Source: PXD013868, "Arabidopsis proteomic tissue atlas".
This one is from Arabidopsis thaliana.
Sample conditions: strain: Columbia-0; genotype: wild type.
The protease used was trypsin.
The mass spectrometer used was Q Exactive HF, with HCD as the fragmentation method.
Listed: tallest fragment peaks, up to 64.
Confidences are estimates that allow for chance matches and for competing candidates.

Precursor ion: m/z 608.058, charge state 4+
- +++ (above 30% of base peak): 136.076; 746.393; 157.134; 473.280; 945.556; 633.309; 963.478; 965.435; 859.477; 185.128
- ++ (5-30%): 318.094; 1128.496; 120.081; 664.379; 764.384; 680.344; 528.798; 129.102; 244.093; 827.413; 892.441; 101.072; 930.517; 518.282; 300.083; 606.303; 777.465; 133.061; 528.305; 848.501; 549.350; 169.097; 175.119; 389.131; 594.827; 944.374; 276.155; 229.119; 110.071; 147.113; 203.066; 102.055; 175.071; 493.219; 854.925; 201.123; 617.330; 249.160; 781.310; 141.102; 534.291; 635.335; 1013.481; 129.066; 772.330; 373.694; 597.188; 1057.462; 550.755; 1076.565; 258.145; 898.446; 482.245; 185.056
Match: ALALHNDDDYLDQPAIDFVKR
Conf.: 0.99
Next best: none
Mods: none; Calculated mass: 2428.2023 Da; Intensity explained: 49%; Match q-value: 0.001; Neutral mass: 2428.203 Da; Termini: one end was not made by the enzyme; Order not fixed by the main ion series: A1-L2, A3-D9, D12-Q13, F18-K20
Fragment matches:
imm. Y	136.076
a2	157.134
y8++	473.280
y8	945.556
b9	965.435
b2	185.128
b10	1128.496
imm. F	120.081
y5	664.379
y9-NH3++	528.798
DQ internal	244.093
imm. Q	101.072
y6	777.465
y9-H2O++	528.305
y7	848.501
y4	549.350
PA internal	169.097
y1	175.119
y10++	594.827
LD internal	229.119
imm. H	110.071
LD-CO internal	201.123
PA-CO internal	141.102